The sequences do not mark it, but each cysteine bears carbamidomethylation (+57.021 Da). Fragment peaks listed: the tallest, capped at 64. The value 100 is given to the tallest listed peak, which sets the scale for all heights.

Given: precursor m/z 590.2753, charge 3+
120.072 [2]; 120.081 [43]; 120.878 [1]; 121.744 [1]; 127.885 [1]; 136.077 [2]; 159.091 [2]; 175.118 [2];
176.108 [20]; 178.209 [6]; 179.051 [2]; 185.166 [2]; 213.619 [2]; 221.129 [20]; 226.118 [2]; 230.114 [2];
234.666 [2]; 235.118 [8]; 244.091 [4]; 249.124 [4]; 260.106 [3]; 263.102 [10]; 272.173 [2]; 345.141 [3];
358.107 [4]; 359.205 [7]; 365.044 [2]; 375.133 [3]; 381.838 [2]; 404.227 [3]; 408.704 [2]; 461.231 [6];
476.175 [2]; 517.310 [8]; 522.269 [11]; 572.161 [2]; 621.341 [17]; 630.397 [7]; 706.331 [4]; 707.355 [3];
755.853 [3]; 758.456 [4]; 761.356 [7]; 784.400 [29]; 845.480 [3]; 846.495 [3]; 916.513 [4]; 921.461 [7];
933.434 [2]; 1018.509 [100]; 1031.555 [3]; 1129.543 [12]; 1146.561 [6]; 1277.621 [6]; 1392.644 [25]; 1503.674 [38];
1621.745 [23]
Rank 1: FTQDMQPHYVYSPR [firm]
PTMs: none | Formula: C80H113N21O23S | Mass error: +0.1 ppm | Backbone bonds with an ion: 13 of 13 | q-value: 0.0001 | Precursor neutral mass: 1767.804 Da
Peaks accounted for:
1018.509,y8
120.081,immonium F
1503.674,y12-NH3
784.400,y6
1392.644,y11
1621.745,y13
221.129,a2
621.341,y5
1129.543,y9-NH3
522.269,y4
235.118,internal PH
921.461,y7
359.205,y3
461.231,y7++
1146.561,y9
1277.621,y10
249.124,b2
244.091,internal QD
260.106,internal MQ
345.141,internal TQD
375.133,internal QDM
226.118,internal QP
230.114,internal TQ
272.173,y2
175.118,y1
136.077,immonium Y

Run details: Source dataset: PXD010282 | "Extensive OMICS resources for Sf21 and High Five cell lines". Organisms in this study: Spodoptera frugiperda and Trichoplusia ni. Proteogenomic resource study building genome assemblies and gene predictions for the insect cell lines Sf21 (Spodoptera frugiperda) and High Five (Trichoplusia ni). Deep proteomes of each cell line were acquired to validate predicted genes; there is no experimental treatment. Digestion of the proteins employed trypsin. Note that fragments of known charge are reported as if singly charged.